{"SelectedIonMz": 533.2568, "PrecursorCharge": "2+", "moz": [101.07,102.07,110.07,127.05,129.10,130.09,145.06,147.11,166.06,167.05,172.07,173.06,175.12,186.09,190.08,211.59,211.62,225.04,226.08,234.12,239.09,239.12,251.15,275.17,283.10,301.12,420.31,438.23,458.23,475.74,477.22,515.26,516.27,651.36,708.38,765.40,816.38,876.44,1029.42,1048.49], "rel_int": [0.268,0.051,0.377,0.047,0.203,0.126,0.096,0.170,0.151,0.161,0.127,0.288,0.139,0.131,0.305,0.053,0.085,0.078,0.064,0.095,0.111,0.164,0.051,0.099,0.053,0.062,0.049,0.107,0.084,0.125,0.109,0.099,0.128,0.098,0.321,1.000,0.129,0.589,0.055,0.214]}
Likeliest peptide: DGQGGGYR[+14.0157]GGK, probability 65%
Observed mass: 1064.499 Da
Annotated peaks: Imm-Q 101.07, y(1)-18 129.10, y(1)-17 130.09, a(2) 145.06, y(1) 147.11, int GGG 172.07, b(2) 173.06, int GQ 186.09, b(3)-18 283.10, b(3) 301.12, y(10)^2 475.74, y(6) 651.36, y(7) 708.38, y(8) 765.40, y(9)-17 876.44

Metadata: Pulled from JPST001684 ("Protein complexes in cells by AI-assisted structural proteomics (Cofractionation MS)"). The sample material stems from Bacillus subtilis subsp. subtilis str. 168. The proteins had been digested by trypsin. Measured on Q Exactive.